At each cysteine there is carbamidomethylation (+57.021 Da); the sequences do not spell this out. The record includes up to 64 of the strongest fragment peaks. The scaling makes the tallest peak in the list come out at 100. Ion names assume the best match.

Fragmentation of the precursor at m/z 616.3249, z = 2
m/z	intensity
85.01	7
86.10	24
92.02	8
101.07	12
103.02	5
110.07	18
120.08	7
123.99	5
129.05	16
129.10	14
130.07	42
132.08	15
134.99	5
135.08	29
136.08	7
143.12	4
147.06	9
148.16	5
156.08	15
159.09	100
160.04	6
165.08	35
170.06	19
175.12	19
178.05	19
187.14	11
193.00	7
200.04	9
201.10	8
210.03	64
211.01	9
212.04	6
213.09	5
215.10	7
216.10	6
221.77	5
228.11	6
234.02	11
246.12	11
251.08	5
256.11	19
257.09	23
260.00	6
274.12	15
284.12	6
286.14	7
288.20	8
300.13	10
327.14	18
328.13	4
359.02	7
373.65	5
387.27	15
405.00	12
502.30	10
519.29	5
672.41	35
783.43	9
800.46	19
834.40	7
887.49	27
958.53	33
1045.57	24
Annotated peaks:
175.12: y1 +R
288.20: y2 +L
387.27: y3 +V
502.30: y4 +D
672.41: y6 +GL
800.46: y7 +Q
887.49: y8 +S
958.53: y9 +A
1045.57: y10 +S
274.12: b2 +WS
783.43: y7-NH3
256.11: b2-H2O
327.14: b3-H2O
246.12: a2
215.10: DV internal
216.10: SQ internal
286.14: GLD internal
86.10: immonium L/I
101.07: immonium Q
159.09: immonium W
Ranked matches: {"WSASQGLDVLR": "99%"}
Explained intensity: 44%; Bonds covered: 9 of 10; Protein: Uncharacterized protein (LtaPh_3431100, A0A640KRZ0); Order not shown by the fragments: G6-L7

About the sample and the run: The study's record names Leishmania tarentolae and Trypanosoma cruzi cruzi. Protease for the digest: trypsin. Mass spectrometer: Q Exactive.